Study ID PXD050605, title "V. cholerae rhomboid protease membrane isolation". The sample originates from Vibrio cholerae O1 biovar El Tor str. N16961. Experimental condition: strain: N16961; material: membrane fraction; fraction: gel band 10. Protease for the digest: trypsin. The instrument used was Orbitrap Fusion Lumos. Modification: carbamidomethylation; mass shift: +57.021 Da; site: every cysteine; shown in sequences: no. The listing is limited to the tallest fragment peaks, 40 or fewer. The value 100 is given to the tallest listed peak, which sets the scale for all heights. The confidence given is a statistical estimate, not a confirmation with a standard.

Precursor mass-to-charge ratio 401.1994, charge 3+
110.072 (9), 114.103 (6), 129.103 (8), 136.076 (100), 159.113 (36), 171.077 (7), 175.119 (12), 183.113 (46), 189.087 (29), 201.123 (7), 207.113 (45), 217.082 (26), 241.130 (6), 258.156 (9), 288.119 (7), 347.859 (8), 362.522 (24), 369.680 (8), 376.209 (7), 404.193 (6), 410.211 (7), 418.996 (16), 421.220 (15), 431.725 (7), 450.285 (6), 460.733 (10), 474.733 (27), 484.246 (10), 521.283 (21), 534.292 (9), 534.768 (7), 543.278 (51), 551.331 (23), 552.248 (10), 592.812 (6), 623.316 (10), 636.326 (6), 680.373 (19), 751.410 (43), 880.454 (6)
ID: AYSEAETFRK [99%]
Precursor mass error: -0.9 ppm
Explained intensity: 39%
Bond coverage: 6 of 9
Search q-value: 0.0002
Protein's organism: Vibrio cholerae
Neutral mass: 1200.576 Da
Order not shown by the fragments: A1-Y2, F8-K10
Peak annotations:
mz,ion
450.285,y3
551.331,y4
680.373,y5
751.410,y6
376.209,y6²⁺
880.454,y7
484.246,y8²⁺
129.103,y1-H2O
431.725,y7-H2O²⁺
207.113,a2
288.119,int(SEA)
136.076,imm. Y